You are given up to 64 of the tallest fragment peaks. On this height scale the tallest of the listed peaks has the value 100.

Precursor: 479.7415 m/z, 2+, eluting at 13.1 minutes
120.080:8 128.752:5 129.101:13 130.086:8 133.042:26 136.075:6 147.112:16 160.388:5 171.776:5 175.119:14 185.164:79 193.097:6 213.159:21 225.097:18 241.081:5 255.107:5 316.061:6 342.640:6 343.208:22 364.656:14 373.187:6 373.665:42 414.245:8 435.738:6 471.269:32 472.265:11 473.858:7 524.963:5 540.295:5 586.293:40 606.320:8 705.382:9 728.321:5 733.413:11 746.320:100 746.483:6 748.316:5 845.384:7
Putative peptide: LVC[Carbamidomethyl]N[Deamidated]GAPAR (confidence 0.99)
Mods: carbamidomethylation on C3 and deamidation on N4
Monoisotopic mass: 957.4702 Da
Share of listed intensity explained: 66%
Bonds covered: 7 of 8
From protein: TransThyretin-Related family domain (ttr-24, Q9XXR4)
Neutral mass: 957.468 Da
Order not shown by the fragments: P7-A8
Assignments: [(175.119, "y1+"), (343.208, "y3+"), (414.245, "y4+"), (471.269, "y5+"), (586.293, "y6+"), (746.320, "y7+"), (373.665, "y7++"), (845.384, "y8+"), (213.159, "b2+"), (373.187, "b3+"), (185.164, "a2+"), (133.042, "C(cam) immonium")]

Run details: Species of origin: Caenorhabditis elegans. Conditions of this sample: material: embryos; treatment: heat stress (26 °C); extract: GFP-Trap immunoprecipitation. The protein sample was treated with trypsin for digestion. Peptides were fragmented with HCD and the spectra were recorded on Orbitrap Exploris 480.